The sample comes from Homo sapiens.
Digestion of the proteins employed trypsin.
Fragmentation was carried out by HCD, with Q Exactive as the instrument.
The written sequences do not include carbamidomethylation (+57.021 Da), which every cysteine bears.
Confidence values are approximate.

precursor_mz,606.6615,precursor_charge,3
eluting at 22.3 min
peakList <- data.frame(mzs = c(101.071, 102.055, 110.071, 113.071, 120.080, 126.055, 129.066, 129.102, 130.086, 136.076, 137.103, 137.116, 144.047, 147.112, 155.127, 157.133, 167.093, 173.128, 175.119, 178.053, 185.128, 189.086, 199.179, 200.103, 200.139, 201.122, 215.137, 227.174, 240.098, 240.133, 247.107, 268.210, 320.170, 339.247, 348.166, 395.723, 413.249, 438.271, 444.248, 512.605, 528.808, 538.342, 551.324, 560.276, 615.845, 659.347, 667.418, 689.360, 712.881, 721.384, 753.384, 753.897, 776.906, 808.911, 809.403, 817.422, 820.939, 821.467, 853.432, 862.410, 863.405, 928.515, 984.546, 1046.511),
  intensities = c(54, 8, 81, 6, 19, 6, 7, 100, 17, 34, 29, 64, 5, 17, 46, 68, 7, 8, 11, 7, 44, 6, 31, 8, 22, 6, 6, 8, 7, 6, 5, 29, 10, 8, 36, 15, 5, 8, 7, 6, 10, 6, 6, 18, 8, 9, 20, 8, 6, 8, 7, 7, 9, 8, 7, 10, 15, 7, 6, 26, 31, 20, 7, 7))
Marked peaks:
155.127 y1
268.210 y2
339.247 y3
538.342 y5
551.324 y10²⁺
615.845 y11²⁺
689.360 y12²⁺
753.384 y13²⁺
817.422 y14²⁺
185.128 b2
137.116 y1-H2O
808.911 y14-NH3²⁺
157.133 a2
101.071 imm. Q
102.055 imm. E
Likeliest peptide: LAQQM[+15.9949]ENR[+10.0083]PSVQAALK[+8.0142], probability 0.99
Chemical formula: C63[13C]12H130N18[15N]6O25S
Precursor mass error: +2.3 ppm
Share of listed intensity explained: 33%
Bond coverage: 9 of 15
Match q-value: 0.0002
Source protein: Chromatin target of PRMT1 protein (CHTOP, Q9Y3Y2)
Residues: 55-70
Observed mass: 1816.963 Da
Stretches of unproven order: L1-A2, N7-V11, Q12-A13